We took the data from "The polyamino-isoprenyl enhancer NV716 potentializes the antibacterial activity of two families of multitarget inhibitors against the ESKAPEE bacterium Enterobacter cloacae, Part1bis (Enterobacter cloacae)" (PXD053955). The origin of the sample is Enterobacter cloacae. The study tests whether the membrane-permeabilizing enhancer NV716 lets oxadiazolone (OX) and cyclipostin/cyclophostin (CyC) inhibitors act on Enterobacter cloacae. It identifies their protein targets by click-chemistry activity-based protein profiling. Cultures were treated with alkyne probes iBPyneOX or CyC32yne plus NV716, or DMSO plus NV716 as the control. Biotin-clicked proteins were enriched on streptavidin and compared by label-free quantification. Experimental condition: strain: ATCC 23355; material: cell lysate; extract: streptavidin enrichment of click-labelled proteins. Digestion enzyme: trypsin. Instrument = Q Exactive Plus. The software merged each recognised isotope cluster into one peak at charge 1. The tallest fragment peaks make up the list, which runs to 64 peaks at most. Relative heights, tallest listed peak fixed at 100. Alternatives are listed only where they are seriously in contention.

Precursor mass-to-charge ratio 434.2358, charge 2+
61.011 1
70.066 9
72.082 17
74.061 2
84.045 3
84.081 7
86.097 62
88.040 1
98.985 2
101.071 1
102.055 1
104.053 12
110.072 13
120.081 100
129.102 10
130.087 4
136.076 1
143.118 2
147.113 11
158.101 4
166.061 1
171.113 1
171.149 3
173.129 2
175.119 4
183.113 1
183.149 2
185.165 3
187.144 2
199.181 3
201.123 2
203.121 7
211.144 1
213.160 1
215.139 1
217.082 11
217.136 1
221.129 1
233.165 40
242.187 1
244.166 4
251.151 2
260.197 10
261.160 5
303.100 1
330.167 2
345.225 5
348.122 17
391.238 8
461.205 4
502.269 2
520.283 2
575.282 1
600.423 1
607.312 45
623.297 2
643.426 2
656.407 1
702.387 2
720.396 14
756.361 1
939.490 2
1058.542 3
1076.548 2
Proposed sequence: FLSEMIK (very strong)
Modified residues: none
Calculated mass: 866.4572 Da
Intensity explained: 77%
Backbone bonds with an ion: 6 of 6
Observed mass: 866.457 Da
Residues the ladder does not order: none
Annotated peaks:
- 147.113: y(1) +K
- 260.197: y(2) +I
- 391.238: y(3) +M
- 520.283: y(4) +E
- 607.312: y(5) +S
- 720.396: y(6) +L
- 261.160: b(2) +FL
- 129.102: y(1)-H2O
- 130.087: y(1)-NH3
- 242.187: y(2)-H2O
- 502.269: y(4)-H2O
- 702.387: y(6)-H2O
- 233.165: a(2)
- 173.129: int. LS-CO
- 183.113: int. LS-H2O
- 201.123: int. LS
- 217.082: int. SE
- 330.167: int. LSE
- 348.122: int. SEM
- 461.205: int. LSEM
- 84.045: E-H2O immonium
- 84.081: K-NH3 immonium
- 86.097: L/I immonium
- 102.055: E immonium
- 104.053: M immonium
- 120.081: F immonium